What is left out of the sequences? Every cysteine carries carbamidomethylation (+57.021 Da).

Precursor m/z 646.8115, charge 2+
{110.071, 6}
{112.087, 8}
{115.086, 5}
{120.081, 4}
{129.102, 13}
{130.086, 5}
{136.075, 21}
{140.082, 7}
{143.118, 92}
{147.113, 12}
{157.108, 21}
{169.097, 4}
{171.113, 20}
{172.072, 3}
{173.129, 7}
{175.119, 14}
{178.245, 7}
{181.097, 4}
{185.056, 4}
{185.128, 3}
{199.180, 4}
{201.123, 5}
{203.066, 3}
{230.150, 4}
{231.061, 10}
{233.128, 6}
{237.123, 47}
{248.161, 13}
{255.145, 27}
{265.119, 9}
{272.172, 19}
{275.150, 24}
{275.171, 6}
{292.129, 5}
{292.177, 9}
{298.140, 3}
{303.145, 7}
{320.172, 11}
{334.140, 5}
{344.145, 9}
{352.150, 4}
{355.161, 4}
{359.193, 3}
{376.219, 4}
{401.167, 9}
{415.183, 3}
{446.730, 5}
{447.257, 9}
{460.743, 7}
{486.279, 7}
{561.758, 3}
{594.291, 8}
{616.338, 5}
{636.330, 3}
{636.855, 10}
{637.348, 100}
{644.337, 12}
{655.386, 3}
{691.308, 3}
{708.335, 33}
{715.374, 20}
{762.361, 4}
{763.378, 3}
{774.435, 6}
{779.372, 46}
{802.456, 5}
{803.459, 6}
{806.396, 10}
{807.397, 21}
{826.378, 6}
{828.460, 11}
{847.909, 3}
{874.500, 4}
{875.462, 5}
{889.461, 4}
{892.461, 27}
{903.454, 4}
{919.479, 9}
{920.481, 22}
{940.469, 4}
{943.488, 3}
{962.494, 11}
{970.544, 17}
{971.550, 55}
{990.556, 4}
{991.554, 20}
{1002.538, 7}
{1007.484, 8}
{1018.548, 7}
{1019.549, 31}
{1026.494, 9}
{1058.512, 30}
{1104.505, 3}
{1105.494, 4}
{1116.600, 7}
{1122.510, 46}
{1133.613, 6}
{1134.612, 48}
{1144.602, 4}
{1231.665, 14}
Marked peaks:
147.113,y1
248.161,y2
376.219,y3
447.257,y4
594.291,y5
708.335,y6
779.372,y7
892.461,y8
446.730,y8++
1007.484,y9
1122.510,y10
561.758,y10++
171.113,b2
401.167,b4
129.102,y1-H2O
130.086,y1-NH3
230.150,y2-H2O
359.193,y3-NH3
644.337,y6-CH4SO
691.308,y6-NH3
715.374,y7-CH4SO
828.460,y8-CH4SO
943.488,y9-CH4SO
1058.512,y10-CH4SO
1104.505,y10-H2O
143.118,a2
344.145,int IN(deam)D
415.183,int N(deam)DLA
Ranking:
#1 GIN(deam)DLANM(ox)AQTK, 99%
PTMs: deamidation on N3 and oxidation on M8; Monoisotopic mass: 1291.6078 Da; Backbone bonds with an ion: 10 of 11; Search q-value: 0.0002; Observed mass: 1291.608 Da

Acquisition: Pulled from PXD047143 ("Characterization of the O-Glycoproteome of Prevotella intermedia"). Taxonomy: Prevotella intermedia ATCC 25611 = DSM 20706. Conditions of this sample: strain: ATCC 25611. Peptides were produced with trypsin as the protease. Spectra from Orbitrap Fusion Lumos.